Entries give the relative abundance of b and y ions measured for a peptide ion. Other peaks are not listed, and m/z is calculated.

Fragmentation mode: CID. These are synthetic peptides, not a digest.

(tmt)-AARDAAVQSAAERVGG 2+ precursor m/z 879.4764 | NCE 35
301.207	6	b1
372.244	8	b2
388.230	19	y4
487.257	3	y10²⁺
506.790	4	b8²⁺
517.273	3	y5
528.346	15	b3
550.307	6	b9²⁺
585.825	10	b10²⁺
588.310	5	y6
621.344	12	b11²⁺
643.372	61	b4
659.347	9	y7
685.865	21	b12²⁺
693.858	6	y14²⁺
714.410	6	b5
729.376	9	y15²⁺
746.379	18	y8
763.915	33	b13²⁺
785.447	11	b6
813.450	6	b14²⁺
841.960	14	b15²⁺
884.515	8	b7
973.506	8	y10
1012.574	11	b8
1044.543	11	y11
1099.606	6	b9
1115.580	100	y12
1170.643	7	b10
1230.607	28	y13
1241.680	9	b11
1370.723	26	b12

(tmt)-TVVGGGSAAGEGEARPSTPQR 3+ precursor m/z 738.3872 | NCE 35
303.178	9	y2
331.218	26	b1
343.185	3	y6²⁺
400.230	12	y3
421.236	14	y7²⁺
430.286	39	b2
456.754	57	y8²⁺
501.278	13	y4
529.355	41	b3
549.786	58	y10²⁺
586.376	16	b4
588.310	7	y5
614.307	2	y11²⁺
642.818	7	y12²⁺
643.398	12	b5
678.337	9	y13²⁺
685.363	91	y6
700.419	15	b6
713.855	6	y14²⁺
757.371	6	y15²⁺
764.899	29	b15²⁺
785.882	10	y16²⁺
787.451	20	b7
813.426	3	b16²⁺
814.393	21	y17²⁺
841.464	4	y7
842.904	100	y18²⁺
856.942	9	b17²⁺
858.488	24	b8
892.438	99	y19²⁺
907.466	31	b18²⁺
912.501	8	y8
929.525	21	b9
941.972	76	y20²⁺
955.992	1	b19²⁺
986.547	10	b10
1020.021	66	b20²⁺
1098.565	6	y10
1115.589	31	b11
1172.611	3	b12
1284.629	1	y12
1301.653	19	b13
1372.691	2	b14
1528.792	1	b15

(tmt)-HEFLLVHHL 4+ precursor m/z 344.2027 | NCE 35
132.102	13	y1
184.118	37	b1²⁺
203.614	13	y3²⁺
244.490	2	y6³⁺
248.639	20	b2²⁺
253.148	18	y4²⁺
269.161	23	y2
293.513	3	y7³⁺
309.690	35	y5²⁺
322.174	50	b3²⁺
336.527	7	y8³⁺
366.232	26	y6²⁺
367.229	44	b1
369.217	8	b7³⁺
378.716	90	b4²⁺
406.220	84	y3
414.903	100	b8³⁺
435.258	65	b5²⁺
439.766	24	y7²⁺
484.792	9	b6²⁺
496.272	12	b2
504.287	18	y8²⁺
505.288	30	y4
553.321	60	b7²⁺
618.372	12	y5
643.340	16	b3
731.456	2	y6
756.424	14	b4
968.577	1	b6

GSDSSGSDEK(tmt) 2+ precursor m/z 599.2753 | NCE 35
260.088	4	b3
347.120	14	b4
376.276	70	y1
382.703	4	y5²⁺
426.219	13	y6²⁺
434.152	26	b5
469.735	43	y7²⁺
491.173	20	b6
505.318	39	y2
527.249	47	y8²⁺
578.205	51	b7
620.345	69	y3
693.232	22	b8
707.377	45	y4
764.399	100	y5
822.275	15	b9
851.431	39	y6
938.463	7	y7

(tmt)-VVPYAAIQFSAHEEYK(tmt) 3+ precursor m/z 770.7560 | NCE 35
329.239	21	b1
376.276	49	y1
428.307	35	b2
467.745	51	y5²⁺
503.264	9	y6²⁺
525.360	1	b3
539.339	56	y2
546.780	14	y7²⁺
620.314	27	y8²⁺
668.382	87	y3
684.343	11	y9²⁺
688.423	35	b4
740.885	24	y10²⁺
757.422	43	b12²⁺
759.460	59	b5
776.404	5	y11²⁺
797.424	100	y4
811.922	11	y12²⁺
821.943	65	b13²⁺
830.497	95	b6
886.464	56	b14²⁺
893.454	7	y13²⁺
934.483	63	y5
941.980	51	y14²⁺
943.581	54	b7
967.996	14	b15²⁺
991.515	16	y15²⁺
1005.520	35	y6
1071.640	21	b8
1092.552	31	y7
1218.708	8	b9
1239.621	25	y8
1305.740	8	b10
1367.679	10	y9
1376.778	23	b11
1480.763	2	y10

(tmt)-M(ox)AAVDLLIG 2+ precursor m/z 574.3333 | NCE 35
189.123	10	y2
846.459	30	b6
959.543	100	b7

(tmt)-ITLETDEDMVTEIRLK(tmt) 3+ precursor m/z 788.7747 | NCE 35
343.254	16	b1
376.276	17	y1
379.776	20	y4²⁺
444.302	11	b2
489.360	15	y2
494.821	4	y6²⁺
544.355	4	y7²⁺
557.386	9	b3
609.876	100	y8²⁺
645.461	7	y3
667.389	18	y9²⁺
686.429	24	b4
731.910	60	y10²⁺
758.545	12	y4
839.948	27	y12²⁺
887.588	6	y5
902.503	28	b6
904.469	23	y13²⁺
938.482	13	b14²⁺
961.011	19	y14²⁺
988.635	13	y6
995.024	5	b15²⁺
1011.535	66	y15²⁺
1031.546	8	b7
1087.704	6	y7
1146.573	40	b8
1218.744	5	y8
1277.613	7	b9
1333.771	2	y9
1376.682	4	b10
1462.814	2	y10
1606.772	3	b12
1678.888	1	y12

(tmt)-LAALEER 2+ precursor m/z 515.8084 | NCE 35
175.119	35	y1
273.648	3	y4²⁺
304.162	81	y2
343.254	9	b1
344.685	3	y6²⁺
414.291	7	b2
433.204	1	y3
485.328	15	b3
546.288	4	y4
598.413	20	b4
617.325	5	y5
688.362	14	y6
727.455	100	b5
856.498	45	b6

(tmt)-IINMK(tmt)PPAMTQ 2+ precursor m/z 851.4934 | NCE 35
343.254	14	b1
456.338	12	b2
529.843	42	b5²⁺
547.254	7	y5
570.381	19	b3
578.370	5	b6²⁺
626.896	2	b7²⁺
644.307	100	y6
662.415	42	b8²⁺
701.422	16	b4
727.935	81	b9²⁺
778.459	81	b10²⁺
1001.565	19	y7
1058.680	98	b5
1132.606	12	y8
1246.649	16	y9
1359.733	26	y10
1454.863	5	b9

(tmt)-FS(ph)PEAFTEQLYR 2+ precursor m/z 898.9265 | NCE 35
377.239	7	b1
451.266	2	y3
544.237	10	b2
579.325	9	y4
708.367	3	y5
770.332	8	b4
809.415	6	y6
841.369	48	b5
956.484	9	y7
988.438	4	b6
1027.521	14	y8
1156.563	1	y9
1218.528	3	b8
1253.616	100	y10
1346.587	2	b9
1459.671	1	b10
1622.734	3	b11

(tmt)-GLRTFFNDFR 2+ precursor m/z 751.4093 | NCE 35
287.192	1	b1
322.187	65	y2
473.725	1	y7²⁺
556.377	1	b3
590.819	5	b8²⁺
664.353	2	b9²⁺
698.326	3	y5
845.394	1	y6
946.442	1	y7
1065.604	1	b7
1180.631	100	b8
1327.700	3	b9

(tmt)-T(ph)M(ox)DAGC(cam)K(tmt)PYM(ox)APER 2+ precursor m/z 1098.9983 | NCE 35
401.214	6	y3
411.184	3	b1
472.251	4	y4
619.287	7	y5
659.800	2	b7²⁺
673.247	50	b3
708.327	4	b8²⁺
727.360	12	y10²⁺
744.284	4	b4
762.879	36	y11²⁺
782.350	2	y6
789.859	7	b9²⁺
801.305	2	b5
820.392	8	y12²⁺
863.376	6	b10²⁺
879.403	44	y7
893.910	20	y13²⁺
898.895	6	b11²⁺
947.421	11	b12²⁺
961.336	7	b6
1011.942	16	b13²⁺
1236.661	5	y8
1318.594	6	b7
1396.691	5	y9
1453.713	9	y10
1524.750	100	y11
1578.710	2	b9
1639.777	8	y12
1786.812	8	y13
1796.782	6	b11
1893.835	1	b12

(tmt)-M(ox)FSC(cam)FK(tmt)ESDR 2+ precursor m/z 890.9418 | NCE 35
290.146	2	y2
377.178	27	y3
432.243	2	y5²⁺
505.777	3	y6²⁺
506.221	6	y4
524.274	5	b2
611.306	3	b3
629.308	3	y8²⁺
702.843	11	y9²⁺
746.372	4	b8²⁺
771.337	10	b4
803.886	61	b9²⁺
863.478	21	y5
918.405	4	b5
1010.547	9	y6
1170.578	10	y7
1257.609	20	y8
1275.663	4	b6
1404.706	39	b7
1491.738	2	b8
1606.765	100	b9

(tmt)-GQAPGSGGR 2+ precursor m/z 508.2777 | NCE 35
175.119	9	y1
188.601	2	y4²⁺
232.140	1	y2
287.192	9	b1
289.162	3	y3
376.194	5	y4
415.250	33	b2
433.215	6	y5
486.287	100	b3
530.268	34	y6
583.340	6	b4
601.305	22	y7
640.362	15	b5
727.394	17	b6
729.364	8	y8
784.415	13	b7
841.437	23	b8